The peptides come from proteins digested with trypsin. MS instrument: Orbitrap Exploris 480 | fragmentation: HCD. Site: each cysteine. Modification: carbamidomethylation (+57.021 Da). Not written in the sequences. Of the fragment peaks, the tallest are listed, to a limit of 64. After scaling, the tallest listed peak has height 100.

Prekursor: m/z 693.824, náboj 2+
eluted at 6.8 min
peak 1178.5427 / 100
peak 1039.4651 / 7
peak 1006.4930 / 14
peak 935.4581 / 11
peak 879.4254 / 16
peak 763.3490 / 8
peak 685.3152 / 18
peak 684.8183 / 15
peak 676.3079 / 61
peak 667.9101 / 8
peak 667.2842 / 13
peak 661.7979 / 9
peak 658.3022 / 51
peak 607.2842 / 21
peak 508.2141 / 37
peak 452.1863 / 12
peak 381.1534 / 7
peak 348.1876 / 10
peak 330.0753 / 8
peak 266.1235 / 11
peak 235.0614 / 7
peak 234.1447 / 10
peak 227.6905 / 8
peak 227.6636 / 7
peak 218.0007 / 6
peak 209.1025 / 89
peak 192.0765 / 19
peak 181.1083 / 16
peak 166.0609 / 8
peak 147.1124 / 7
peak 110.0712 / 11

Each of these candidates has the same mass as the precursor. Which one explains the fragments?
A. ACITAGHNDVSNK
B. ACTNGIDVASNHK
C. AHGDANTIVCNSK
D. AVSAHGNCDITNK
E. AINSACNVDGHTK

Answer: C
The number of matched b and y ions is 4 for A, 2 for B, 16 for C, 2 for D and 2 for E.

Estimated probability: 0.99
Fragment annotation: imm. H at 110.0712, y1 at 147.1124, a2 at 181.1083, b2 at 209.1025, y2 at 234.1447, b3 at 266.1235, y3 at 348.1876, b4 at 381.1534, b5 at 452.1863, y4 at 508.2141, y5 at 607.2842, y12 2+ at 658.3022, b7 at 667.2842, p-H2O 2+ at 684.8183, p-NH3 2+ at 685.3152, b9 at 879.4254, y8 at 935.4581, y9 at 1006.4930, b10 at 1039.4651, y11 at 1178.5427